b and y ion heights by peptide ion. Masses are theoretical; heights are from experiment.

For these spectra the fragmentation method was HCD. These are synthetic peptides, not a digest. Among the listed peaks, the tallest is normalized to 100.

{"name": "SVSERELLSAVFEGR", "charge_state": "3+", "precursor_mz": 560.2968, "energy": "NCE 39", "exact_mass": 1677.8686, "mzs": [175.119,187.108,232.140,254.629,274.140,304.164,344.667,361.183,383.198,401.209,501.267,508.251,559.283,607.320,638.854,678.357,688.326,703.375,746.891,765.389,796.426,801.410,878.473,914.494,991.557,1001.526,1072.563,1120.600,1171.632], "intensities": [21,23,60,3,1,2,1,29,1,2,1,100,6,51,9,29,27,5,89,61,2,33,10,12,4,8,12,3,1], "annotation": ["y1","b2","y2","y4 2+","b3","y5 2+","b6 2+","y3","y7 2+","b7 2+","b9 2+","y4","b5","y5","y11 2+","y6","b6","y12 2+","y13 2+","y7","y14 2+","b7","y8","b8","y9","b9","b10","y10","b11"]}

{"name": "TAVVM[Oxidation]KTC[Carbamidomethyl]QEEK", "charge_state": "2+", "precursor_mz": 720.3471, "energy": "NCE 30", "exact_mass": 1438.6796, "mzs": [147.113,173.092,272.160,371.229,535.236,584.770,634.305,794.335,922.430,1069.465,1168.534], "intensities": [16,80,100,33,18,73,58,54,51,52,18], "annotation": ["y1","b2","b3","b4","y8 2+","y9 2+","y10 2+","y6","y7","y8","y9"]}

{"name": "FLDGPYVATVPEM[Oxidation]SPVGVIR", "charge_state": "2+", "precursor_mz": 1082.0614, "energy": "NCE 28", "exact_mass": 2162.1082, "mzs": [175.119,288.203,444.293,640.414,693.324,727.446,792.393,863.430,865.961,874.482,894.472,964.477,1063.546,1100.577,1199.645,1300.693,1371.730,1470.798], "intensities": [3,3,3,3,4,3,14,8,3,1,3,7,16,100,14,21,34,7], "annotation": ["y1","y2","y4","y6","b6","y7","b7","b8","y16 2+","y8","y17 2+","b9","b10","y10","y11","y12","y13","y14"]}

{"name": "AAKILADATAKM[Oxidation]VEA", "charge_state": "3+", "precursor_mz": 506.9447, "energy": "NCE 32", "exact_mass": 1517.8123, "mzs": [143.081,219.098,271.176,284.694,318.166,342.208,377.727,383.194,384.261,428.250,465.201,497.345,527.816,568.382,593.296,601.334,650.868,664.333,683.409,715.390,754.446,765.381,855.493,926.531,1054.625], "intensities": [29,11,38,5,3,30,8,4,100,13,8,73,9,46,30,50,15,39,88,7,38,20,14,28,43], "annotation": ["b2","y2","b3","b6 2+","y3","b7 2+","b8 2+","y7 2+","b4","b9 2+","y4","b5","b11 2+","b6","y5","b12 2+","b13 2+","y6","b7","b14 2+","b8","y7","b9","b10","b11"]}